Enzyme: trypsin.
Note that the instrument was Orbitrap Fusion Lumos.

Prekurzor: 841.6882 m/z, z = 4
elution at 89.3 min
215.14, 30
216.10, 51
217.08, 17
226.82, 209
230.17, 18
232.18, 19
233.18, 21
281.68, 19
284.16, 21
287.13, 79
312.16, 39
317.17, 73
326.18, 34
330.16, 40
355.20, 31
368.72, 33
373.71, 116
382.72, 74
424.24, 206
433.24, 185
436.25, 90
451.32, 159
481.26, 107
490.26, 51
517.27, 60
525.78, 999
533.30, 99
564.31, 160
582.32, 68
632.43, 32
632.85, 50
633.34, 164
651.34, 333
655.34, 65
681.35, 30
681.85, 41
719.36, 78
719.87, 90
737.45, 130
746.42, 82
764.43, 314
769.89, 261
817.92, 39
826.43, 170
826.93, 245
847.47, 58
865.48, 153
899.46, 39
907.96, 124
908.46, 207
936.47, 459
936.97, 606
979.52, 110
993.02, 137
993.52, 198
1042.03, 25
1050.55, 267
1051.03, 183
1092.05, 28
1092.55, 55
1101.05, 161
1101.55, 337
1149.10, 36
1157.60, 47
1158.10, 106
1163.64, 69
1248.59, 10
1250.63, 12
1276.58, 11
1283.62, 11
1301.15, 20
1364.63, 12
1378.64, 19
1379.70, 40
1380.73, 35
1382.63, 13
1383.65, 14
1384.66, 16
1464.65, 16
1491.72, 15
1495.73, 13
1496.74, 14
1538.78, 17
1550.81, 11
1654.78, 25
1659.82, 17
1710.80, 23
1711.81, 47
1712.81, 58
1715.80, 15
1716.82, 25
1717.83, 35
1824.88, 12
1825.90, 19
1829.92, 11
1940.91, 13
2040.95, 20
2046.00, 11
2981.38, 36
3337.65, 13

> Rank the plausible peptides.
(tmtpro)-MQSITNALTDLGYLTQEDRGDGTQK(tmtpro)
Confidence in the match: 0.99

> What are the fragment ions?
936.97: y14²⁺ 13C, 936.47: y14²⁺, 1101.55: y17²⁺ 13C, 651.34: b3, 764.43: b4, 1050.55: b7, 769.89: y11²⁺, 826.93: y12²⁺ 13C, 908.46: y13²⁺ 13C, 993.52: y15²⁺ 13C, 826.43: y12²⁺, 633.34: b3-H2O, 1101.05: y17²⁺, 564.31: b2, 451.32: y1, 865.48: b5, 993.02: y15²⁺, 737.45: y4, 907.96: y13²⁺, 979.52: b6, 1158.10: y18²⁺ 13C, 533.30: y7²⁺, 436.25: b1, 719.87: y10²⁺ 13C, 746.42: b4-H2O, 287.13: int. TNA, 719.36: y10²⁺, 1163.64: b8, 655.34: y9²⁺, 847.47: b5-H2O, 1092.55: y17-NH3²⁺, 216.10: int. QS, 1157.60: y18²⁺, 330.16: int. LTD, 817.92: y12-NH3²⁺, 312.16: int. LTD-H2O, 215.14: int. IT, 1092.05: y17-H2O²⁺, 281.68: y2-NH3²⁺, 217.08: int. TD, 1538.78: y11

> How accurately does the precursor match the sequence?
That is an error of -1.1 ppm, since the calculated m/z is 841.6891.

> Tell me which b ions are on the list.
b1, b2, b3, b4, b5, b6, b7 and b8.

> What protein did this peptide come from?
Cyclic nucleotide-binding domain-containing protein (Bd2098, Q6MLB6), residues 176 to 200.

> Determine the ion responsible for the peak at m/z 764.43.
At m/z 764.43 the ion is b4, which denotes the first 4 residues (MQSI), charge 1+.